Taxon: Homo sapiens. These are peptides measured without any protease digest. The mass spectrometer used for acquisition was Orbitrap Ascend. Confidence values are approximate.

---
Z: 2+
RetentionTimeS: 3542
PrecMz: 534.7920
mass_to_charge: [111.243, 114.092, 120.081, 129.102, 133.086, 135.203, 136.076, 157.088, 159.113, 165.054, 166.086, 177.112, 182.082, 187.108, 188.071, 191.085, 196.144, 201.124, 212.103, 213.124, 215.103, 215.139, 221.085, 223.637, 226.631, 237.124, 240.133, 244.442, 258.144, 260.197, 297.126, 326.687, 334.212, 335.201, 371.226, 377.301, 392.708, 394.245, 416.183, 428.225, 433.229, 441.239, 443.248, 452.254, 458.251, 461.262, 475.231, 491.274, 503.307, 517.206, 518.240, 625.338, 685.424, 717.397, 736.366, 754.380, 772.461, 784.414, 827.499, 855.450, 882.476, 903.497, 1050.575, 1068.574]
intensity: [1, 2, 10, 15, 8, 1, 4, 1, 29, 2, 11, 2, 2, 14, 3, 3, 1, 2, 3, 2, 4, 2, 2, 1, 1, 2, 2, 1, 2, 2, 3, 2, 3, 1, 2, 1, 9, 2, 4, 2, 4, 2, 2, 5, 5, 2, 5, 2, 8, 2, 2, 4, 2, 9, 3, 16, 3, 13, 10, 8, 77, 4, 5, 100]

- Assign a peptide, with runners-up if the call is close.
  SVKEKISMF, probability 0.99

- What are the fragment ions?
  m/z 120.08: Imm-F
m/z 159.11: a(2)
m/z 166.09: y(1)
m/z 187.11: b(2)
m/z 201.12: internal IS
m/z 240.13: internal KE-H2O
m/z 258.14: internal KE
m/z 297.13: y(2)
m/z 334.21: b(6)-H2O++
m/z 371.23: internal EKI
m/z 433.23: y(7)-NH3++
m/z 443.25: b(8)-H2O++
m/z 452.25: b(8)++
m/z 491.27: y(8)++
m/z 625.34: y(5)
m/z 685.42: b(6)
m/z 736.37: y(6)-H2O
m/z 754.38: y(6)
m/z 772.46: b(7)
m/z 882.48: y(7)
m/z 903.50: b(8)
m/z 1068.57: precursor

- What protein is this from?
  CTP synthase 1 (CTPS1, P17812), residues 225 to 233.

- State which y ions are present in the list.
  y1, y2, y5, y6, y7 and y8.

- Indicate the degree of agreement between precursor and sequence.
  m/z calculated: 534.7915. Resulting error: +0.9 ppm.